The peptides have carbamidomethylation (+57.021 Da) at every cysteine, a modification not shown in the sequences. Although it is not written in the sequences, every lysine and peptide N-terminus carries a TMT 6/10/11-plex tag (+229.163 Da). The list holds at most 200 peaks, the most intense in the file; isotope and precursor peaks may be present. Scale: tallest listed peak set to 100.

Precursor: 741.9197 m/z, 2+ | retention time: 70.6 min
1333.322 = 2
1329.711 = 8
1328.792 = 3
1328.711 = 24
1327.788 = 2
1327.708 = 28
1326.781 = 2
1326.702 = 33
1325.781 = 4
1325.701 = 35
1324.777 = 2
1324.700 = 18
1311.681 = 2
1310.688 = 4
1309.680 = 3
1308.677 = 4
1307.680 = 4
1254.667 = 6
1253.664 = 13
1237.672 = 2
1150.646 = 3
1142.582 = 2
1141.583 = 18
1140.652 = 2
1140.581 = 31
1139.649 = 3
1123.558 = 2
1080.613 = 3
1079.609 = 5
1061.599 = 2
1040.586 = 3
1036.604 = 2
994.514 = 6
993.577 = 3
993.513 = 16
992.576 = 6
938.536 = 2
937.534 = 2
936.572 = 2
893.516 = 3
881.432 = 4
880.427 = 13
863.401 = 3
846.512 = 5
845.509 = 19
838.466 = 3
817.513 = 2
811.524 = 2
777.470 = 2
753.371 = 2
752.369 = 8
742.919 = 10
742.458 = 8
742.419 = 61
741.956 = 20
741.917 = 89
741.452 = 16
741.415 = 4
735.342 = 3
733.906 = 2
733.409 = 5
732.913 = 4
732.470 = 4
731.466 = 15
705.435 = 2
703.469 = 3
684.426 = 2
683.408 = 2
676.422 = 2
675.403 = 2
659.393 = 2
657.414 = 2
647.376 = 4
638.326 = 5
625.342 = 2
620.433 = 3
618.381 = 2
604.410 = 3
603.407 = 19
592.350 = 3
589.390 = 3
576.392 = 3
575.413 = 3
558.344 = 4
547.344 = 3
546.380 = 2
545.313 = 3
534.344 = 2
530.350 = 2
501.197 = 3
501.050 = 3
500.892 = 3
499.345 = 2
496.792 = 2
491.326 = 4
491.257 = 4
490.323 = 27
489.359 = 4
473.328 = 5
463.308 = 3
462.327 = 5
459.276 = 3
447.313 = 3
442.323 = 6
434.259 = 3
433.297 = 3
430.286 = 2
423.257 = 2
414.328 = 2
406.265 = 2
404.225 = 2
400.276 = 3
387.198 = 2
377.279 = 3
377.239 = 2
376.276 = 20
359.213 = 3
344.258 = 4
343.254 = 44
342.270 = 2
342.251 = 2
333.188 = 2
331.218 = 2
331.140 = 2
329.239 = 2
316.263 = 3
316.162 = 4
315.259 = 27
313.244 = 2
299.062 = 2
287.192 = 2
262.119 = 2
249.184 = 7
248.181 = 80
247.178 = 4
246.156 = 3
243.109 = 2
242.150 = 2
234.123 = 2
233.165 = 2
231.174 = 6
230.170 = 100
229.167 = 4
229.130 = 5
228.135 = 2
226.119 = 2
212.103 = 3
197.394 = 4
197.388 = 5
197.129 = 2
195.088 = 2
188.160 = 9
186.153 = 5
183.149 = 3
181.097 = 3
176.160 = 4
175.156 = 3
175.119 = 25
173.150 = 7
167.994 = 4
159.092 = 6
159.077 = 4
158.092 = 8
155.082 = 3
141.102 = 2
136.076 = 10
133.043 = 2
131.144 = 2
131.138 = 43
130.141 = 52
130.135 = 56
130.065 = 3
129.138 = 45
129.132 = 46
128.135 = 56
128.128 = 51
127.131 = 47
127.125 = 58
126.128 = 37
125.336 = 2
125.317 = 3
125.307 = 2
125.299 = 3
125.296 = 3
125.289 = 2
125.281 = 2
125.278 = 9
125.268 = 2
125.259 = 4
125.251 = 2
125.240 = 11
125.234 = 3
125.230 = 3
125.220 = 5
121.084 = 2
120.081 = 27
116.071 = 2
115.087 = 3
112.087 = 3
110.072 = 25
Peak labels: 175.119 [y1 +R]; 246.156 [y2 +A]; 333.188 [y3 +S]; 404.225 [y4 +A]; 491.257 [y5 +S]; 638.326 [y6 +F]; 752.369 [y7 +N]; 880.427 [y8 +Q]; 993.513 [y9 +L]; 1140.581 [y10 +F]; 343.254 [b1 +L]; 490.323 [b2 +F]; 603.407 [b3 +L]; 731.466 [b4 +Q]; 845.509 [b5 +N]; 992.576 [b6 +F]; 1079.609 [b7 +S]; 1150.646 [b8 +A]; 1237.672 [b9 +S]; 158.092 [y1-NH3]; 229.130 [y2-NH3]; 316.162 [y3-NH3]; 387.198 [y4-NH3]; 735.342 [y7-NH3]; 863.401 [y8-NH3]; 1123.558 [y10-NH3]; 1061.599 [b7-H2O]; 315.259 [a1]; 462.327 [a2]; 575.413 [a3]; 703.469 [a4]; 817.513 [a5]; 732.913 [precursor-H2O²⁺]; 733.409 [precursor-NH3²⁺]; 741.917 [precursor²⁺]; 112.087 [imm. R-NH3]; 120.081 [imm. F]; 230.170 [cleaved tag]; 126.128 [reporter]; 127.125 [reporter]; 127.131 [reporter]; 128.128 [reporter]; 128.135 [reporter]; 129.132 [reporter]; 129.138 [reporter]; 130.135 [reporter]; 130.141 [reporter]; 131.138 [reporter]; 131.144 [reporter]; 121.084 [imm. F 13C]; 231.174 [cleaved tag 13C]; 316.263 [a1 13C]; 344.258 [b1 13C]; 491.326 [b2 13C]; 604.410 [b3 13C]; 732.470 [b4 13C]; 733.906 [precursor-NH3²⁺ 13C]; 742.419 [precursor²⁺ 13C]; 742.919 [precursor²⁺ 13C2]; 753.371 [y7 13C]; 846.512 [b5 13C]; 881.432 [y8 13C]; 993.577 [b6 13C]; 994.514 [y9 13C]; 1080.613 [b7 13C]; 1141.583 [y10 13C]; 1142.582 [y10 13C2]
Likeliest peptide: LFLQNFSASAR
Reliability: 99%
Could also be: -
Modified residues: only the fixed ones
Cleavages seen: 10 of 10
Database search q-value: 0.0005
Species: Gadus morhua
Stretches of unproven order: none

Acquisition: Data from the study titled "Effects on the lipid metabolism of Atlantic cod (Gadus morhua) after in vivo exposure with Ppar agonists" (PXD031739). The specimen is from Gadus morhua. Conditions of this sample: material: liver. Digestion enzyme: trypsin. The mass spectrometer used was Q Exactive, with HCD as the fragmentation method.